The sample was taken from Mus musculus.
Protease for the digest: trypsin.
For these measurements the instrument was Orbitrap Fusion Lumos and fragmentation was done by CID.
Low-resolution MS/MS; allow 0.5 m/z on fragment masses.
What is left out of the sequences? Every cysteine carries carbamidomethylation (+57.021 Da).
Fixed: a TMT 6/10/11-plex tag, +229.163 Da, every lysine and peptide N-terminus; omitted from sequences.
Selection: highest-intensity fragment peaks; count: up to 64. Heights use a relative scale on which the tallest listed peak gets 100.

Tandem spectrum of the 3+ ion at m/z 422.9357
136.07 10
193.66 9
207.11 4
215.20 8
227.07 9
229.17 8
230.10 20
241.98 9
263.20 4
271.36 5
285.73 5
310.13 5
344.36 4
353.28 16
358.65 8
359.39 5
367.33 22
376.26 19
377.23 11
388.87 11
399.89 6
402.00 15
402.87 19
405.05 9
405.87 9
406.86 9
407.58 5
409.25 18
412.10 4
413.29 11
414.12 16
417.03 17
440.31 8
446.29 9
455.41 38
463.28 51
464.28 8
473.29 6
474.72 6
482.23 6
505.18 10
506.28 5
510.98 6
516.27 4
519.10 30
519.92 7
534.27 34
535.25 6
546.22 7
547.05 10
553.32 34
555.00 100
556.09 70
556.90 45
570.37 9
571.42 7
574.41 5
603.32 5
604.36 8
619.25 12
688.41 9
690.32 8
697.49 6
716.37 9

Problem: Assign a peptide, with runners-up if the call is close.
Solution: {"RAIYASK": "confident"}

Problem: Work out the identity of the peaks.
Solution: Imm-Y 136.07, b1++ 193.66, b4++ 367.33, y1 376.26, b5++ 402.87, y5++ 405.87, parent-H2O+++ 417.03, b2-NH3 440.31, b6++ or y2-NH3 446.29, y2 463.28, y2 iso1 464.28, y3-H2O 516.27, y3 534.27, y3 iso1 535.25, b3-NH3 553.32, b3 570.37, y4 697.49

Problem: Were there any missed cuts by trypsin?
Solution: Missed after R1; count 1.